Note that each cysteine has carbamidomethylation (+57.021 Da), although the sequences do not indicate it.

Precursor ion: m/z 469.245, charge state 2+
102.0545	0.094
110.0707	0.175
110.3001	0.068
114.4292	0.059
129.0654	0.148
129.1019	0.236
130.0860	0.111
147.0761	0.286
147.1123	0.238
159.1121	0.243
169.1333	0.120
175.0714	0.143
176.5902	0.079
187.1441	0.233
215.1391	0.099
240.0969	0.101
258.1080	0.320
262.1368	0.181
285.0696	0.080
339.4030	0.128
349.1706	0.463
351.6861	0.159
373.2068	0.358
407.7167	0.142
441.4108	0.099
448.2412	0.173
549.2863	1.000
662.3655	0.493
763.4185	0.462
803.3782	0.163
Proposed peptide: SSTITVSDK
Posterior probability: 99%
Calculated mass: 936.4764 Da; Bond coverage: 7 of 8
Fragment annotation:
  129.1019 y1-H2O
  130.0860 y1-NH3
  147.0761 a2
  147.1123 y1
  175.0714 b2
  187.1441 int. TI-CO
  215.1391 int. TI
  258.1080 b3-H2O
  262.1368 y2
  349.1706 y3
  373.2068 y7-H2O++
  448.2412 y4
  549.2863 y5
  662.3655 y6
  763.4185 y7

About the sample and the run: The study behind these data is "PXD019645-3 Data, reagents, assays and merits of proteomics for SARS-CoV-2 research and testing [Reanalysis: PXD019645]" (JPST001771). The sample: material: cells. Enzymatic digestion was performed using trypsin. Instrument = Orbitrap Fusion Lumos.